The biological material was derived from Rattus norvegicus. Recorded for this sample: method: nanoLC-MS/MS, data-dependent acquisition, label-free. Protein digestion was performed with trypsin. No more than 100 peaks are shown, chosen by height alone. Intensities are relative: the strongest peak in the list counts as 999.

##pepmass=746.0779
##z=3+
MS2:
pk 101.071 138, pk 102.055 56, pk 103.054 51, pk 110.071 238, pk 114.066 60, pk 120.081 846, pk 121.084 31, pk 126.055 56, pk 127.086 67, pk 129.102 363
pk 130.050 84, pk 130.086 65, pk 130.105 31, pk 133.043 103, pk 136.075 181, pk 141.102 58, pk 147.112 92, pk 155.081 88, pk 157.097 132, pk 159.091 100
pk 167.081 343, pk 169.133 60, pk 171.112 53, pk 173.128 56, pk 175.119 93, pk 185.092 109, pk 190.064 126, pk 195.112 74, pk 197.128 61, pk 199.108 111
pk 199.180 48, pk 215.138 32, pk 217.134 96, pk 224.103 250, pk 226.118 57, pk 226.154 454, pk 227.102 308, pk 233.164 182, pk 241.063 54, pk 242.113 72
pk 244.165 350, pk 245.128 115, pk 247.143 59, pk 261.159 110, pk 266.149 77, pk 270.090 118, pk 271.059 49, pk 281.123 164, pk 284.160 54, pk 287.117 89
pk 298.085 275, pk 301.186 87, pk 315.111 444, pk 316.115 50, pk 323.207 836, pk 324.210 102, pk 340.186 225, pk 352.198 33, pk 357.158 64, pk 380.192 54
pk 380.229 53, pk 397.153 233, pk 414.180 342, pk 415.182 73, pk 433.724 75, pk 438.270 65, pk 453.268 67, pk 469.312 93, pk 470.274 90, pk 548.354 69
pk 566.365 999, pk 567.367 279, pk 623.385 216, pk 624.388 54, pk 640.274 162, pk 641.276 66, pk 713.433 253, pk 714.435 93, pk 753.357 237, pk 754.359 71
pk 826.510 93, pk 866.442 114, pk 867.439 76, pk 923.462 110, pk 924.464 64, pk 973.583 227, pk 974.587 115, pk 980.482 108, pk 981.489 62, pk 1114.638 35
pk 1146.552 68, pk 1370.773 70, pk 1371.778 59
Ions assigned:
147.112 → y1 +K
244.165 → y2 +P
469.312 → y4 +PK
566.365 → y5 +P
713.433 → y6 +F
826.510 → y7 +I
973.583 → y8 +F
1370.773 → y13
315.111 → b2 +[+57.0215]-C[+57.0215]P
414.180 → b3 +V
640.274 → b5 +PE
753.357 → b6 +L
866.442 → b7 +L
923.462 → b8 +G
980.482 → b9 +G
129.102 → y1-H2O
130.086 → y1-NH3
226.154 → y2-H2O
1146.552 → b11-H2O
190.064 → a1
287.117 → a2
224.103 → internal-GPS-H2O
242.113 → internal-GPS
266.149 → internal-PSV-H2O
284.160 → internal-PSV
323.207 → internal-PPK
340.186 → internal-PEL
453.268 → internal-PELL
470.274 → internal-FPPK
102.055 → immonium E
120.081 → immonium F
133.043 → immonium C(cam)
121.084 → immonium F isotope
130.105 → y1-H2O isotope
316.115 → b2 isotope
324.210 → internal-PPK isotope
415.182 → b3 isotope
567.367 → y5 isotope
641.276 → b5 isotope
714.435 → y6 isotope
754.359 → b6 isotope
867.439 → b7 isotope
924.464 → b8 isotope
974.587 → y8 isotope
981.489 → b9 isotope
1371.778 → y13 isotope
Best match: [+57.0215]-C[+57.0215]PVPELLGGPSVFIFPPKPK (prob. 60%)
Measured neutral mass: 2235.212 Da